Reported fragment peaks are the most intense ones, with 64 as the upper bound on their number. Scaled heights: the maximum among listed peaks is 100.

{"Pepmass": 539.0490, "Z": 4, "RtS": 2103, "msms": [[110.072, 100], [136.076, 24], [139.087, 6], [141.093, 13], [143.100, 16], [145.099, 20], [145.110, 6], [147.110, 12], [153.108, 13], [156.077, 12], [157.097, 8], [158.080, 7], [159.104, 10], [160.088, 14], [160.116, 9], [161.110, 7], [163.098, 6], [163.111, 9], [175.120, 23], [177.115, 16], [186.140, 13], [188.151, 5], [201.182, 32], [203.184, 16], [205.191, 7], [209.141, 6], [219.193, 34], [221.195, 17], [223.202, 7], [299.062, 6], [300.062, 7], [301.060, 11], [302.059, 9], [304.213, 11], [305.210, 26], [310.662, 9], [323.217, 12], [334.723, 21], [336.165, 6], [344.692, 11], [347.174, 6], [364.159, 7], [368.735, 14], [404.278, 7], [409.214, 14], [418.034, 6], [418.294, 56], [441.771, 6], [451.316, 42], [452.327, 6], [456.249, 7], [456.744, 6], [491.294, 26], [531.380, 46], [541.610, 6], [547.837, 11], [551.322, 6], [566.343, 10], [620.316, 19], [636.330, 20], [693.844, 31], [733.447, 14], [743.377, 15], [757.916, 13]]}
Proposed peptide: (itraq8)-ILHVDGFSEDEK(itraq8)R
Probability: 99%
Molecular formula: C81[13C]14H153N25[15N]2O29 | Calculated mass: 2152.1738 Da | Precursor error: -3.2 ppm | Share of listed intensity explained: 38% | Bond coverage: 8 of 12 | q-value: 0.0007 | Protein's organism: Penaeus vannamei | Stretches of unproven order: G6-D10
Annotation:
ion	m/z
imm(H)	110.072
b1	418.294
b2	531.380
y9++	693.844
tag ion	305.210
y1	175.120
b3++	334.723
y8++	636.330
y10++	743.377
y3++	368.735
y2++	304.213
y11+++	541.610
b5++	441.771

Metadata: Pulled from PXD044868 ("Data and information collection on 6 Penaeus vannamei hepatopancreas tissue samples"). The sample was sourced from Penaeus vannamei. Conditions of this sample: material: hepatopancreas; treatment: white spot syndrome virus infection; time: 12 h post infection. The digest was prepared with trypsin. The instrument used was Q Exactive HF.